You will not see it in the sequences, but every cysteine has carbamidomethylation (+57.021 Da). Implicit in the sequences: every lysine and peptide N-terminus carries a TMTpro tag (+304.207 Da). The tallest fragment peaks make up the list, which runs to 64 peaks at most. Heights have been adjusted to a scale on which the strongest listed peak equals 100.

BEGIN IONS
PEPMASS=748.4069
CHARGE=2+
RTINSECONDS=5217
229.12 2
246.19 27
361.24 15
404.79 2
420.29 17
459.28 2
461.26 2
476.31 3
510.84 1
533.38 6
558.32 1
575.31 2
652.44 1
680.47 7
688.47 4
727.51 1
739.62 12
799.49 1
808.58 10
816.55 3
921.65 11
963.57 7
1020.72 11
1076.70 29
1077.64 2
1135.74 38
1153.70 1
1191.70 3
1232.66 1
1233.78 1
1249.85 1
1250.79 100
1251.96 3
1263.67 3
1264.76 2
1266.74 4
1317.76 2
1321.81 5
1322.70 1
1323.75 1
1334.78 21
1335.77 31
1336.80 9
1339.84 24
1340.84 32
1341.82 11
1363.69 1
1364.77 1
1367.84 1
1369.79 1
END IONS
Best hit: DLFQLVDDAR
Probability correct: 99%
Calculated monoisotopic mass: 1494.8003 Da
Matched intensity: 65%
Protein: 5'-3' exonuclease (DEJ46_31940, A0A5P2B1Z6)
Location: 150-159
Protein's organism: Streptomyces venezuelae
Neutral mass: 1494.799 Da
Peak assignments: y2 +AR (246.19), y3 +D (361.24), y4 +D (476.31), y5 +V (575.31), y6 +L (688.47), y7 +Q (816.55), y8 +F (963.57), y9 +L (1076.70), b1 +D (420.29), b2 +L (533.38), b3 +F (680.47), b4 +Q (808.58), b5 +L (921.65), b6 +V (1020.72), b7 +D (1135.74), b8 +D (1250.79), b9 +A (1321.81), parent-H2O 2+ (739.62), y9 M+1 (1077.64), b8 M+1 (1251.96), b9 M+1 (1322.70)

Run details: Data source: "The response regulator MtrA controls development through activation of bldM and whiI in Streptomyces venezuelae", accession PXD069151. Sample from Streptomyces venezuelae. Mycelium from 5-day agar colonies lysed (SDS, French press, boiling), methanol/chloroform precipitated, trypsin digested, TMT16plex (12 channels) labelled, pooled, high-pH reversed-phase fractionated, analysed on Orbitrap Eclipse with RTS. Conditions of this sample: strain: NRRL B-65442; material: mycelium from agar colonies; time: 5 days; mixed channels: wild type and mtrA deletion, each on MYM agar and R2YE agar; genome: NZ_CP018074.1. Peptides were produced with trypsin as the protease. Data were collected with CID fragmentation on Orbitrap Eclipse. Low-resolution MS/MS; allow 0.5 m/z on fragment masses.